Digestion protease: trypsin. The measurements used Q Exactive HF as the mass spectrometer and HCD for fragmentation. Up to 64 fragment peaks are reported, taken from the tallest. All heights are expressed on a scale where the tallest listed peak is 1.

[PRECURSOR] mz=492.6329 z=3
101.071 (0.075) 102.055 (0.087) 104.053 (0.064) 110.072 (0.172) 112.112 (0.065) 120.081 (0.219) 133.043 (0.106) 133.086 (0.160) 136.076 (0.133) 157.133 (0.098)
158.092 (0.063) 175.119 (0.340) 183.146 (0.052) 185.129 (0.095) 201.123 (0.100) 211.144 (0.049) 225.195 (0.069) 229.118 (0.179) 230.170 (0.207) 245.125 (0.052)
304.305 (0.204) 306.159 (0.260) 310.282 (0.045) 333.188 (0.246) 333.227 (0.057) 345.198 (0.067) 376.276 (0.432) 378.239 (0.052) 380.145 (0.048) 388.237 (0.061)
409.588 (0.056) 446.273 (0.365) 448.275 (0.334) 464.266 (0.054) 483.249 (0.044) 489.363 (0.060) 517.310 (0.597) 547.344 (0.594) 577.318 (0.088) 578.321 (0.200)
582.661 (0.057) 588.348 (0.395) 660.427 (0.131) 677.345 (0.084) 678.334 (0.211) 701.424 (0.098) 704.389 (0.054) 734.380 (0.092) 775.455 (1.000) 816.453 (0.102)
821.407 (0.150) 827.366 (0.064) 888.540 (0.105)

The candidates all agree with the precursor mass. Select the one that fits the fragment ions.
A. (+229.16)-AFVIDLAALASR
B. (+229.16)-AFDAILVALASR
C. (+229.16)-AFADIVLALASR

Choice A, (+229.16)-AFVIDLAALASR. Number of matched b and y ions: 12 for A, 6 for B and 6 for C.

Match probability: 0.99
Identified fragments: b5+ at 775.46, y5+ at 517.31, b3+ at 547.34, y6+ at 588.35, y4+ at 446.27, y1+ at 175.12, b2+ at 448.28, y3+ at 333.19, immonium F at 120.08, whole tag at 230.17, int. ID at 229.12, b4+ at 660.43, b6+ at 888.54, y8+ at 816.45, int. ID-CO at 201.12, y7+ at 701.42, int. LA-CO at 157.13, int. LA at 185.13, y1-NH3+ at 158.09, y2-NH3+ at 245.13